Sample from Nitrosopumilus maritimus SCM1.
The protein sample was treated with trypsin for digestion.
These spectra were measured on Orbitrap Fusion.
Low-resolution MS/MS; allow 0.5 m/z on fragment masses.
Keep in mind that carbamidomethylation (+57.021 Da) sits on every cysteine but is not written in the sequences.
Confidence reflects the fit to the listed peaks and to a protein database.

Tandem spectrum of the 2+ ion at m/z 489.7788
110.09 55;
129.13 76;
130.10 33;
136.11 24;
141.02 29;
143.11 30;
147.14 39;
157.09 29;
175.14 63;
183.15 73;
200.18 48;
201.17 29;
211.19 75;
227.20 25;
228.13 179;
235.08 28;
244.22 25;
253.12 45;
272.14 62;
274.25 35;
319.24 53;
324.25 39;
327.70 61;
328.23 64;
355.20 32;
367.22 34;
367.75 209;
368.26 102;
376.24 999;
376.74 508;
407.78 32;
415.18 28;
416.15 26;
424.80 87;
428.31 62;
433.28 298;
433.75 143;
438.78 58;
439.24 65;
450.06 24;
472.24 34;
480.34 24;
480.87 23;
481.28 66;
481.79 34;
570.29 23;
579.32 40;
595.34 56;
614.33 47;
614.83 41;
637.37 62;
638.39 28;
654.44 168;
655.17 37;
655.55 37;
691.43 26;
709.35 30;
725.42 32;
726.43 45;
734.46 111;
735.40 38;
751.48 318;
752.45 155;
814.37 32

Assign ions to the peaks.
175.14 (y1 +R); 272.14 (y2 +P); 428.31 (y3 +R); 654.44 (y5 +PE); 751.48 (y6 +P); 376.24 (y6^2); 433.28 (y7^2 +N); 228.13 (b2 +IN); 157.09 (y1-H2O); 637.37 (y5-NH3); 734.46 (y6-NH3); 211.19 (b2-NH3); 200.18 (a2); 638.39 (y5-NH3 13C); 735.40 (y6-NH3 13C); 752.45 (y6 13C)

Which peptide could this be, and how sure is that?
{"INPPERPR": "firm, 99%"}

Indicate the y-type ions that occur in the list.
y1, y2, y3, y5, y6 and y7.

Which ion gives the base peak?
At m/z 376.24 the ion is y6^2, which denotes the last 6 residues (PPERPR), charge 2+.

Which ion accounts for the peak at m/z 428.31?
m/z 428.31 corresponds to y3, i.e. the last 3 residues (RPR), charge 1+.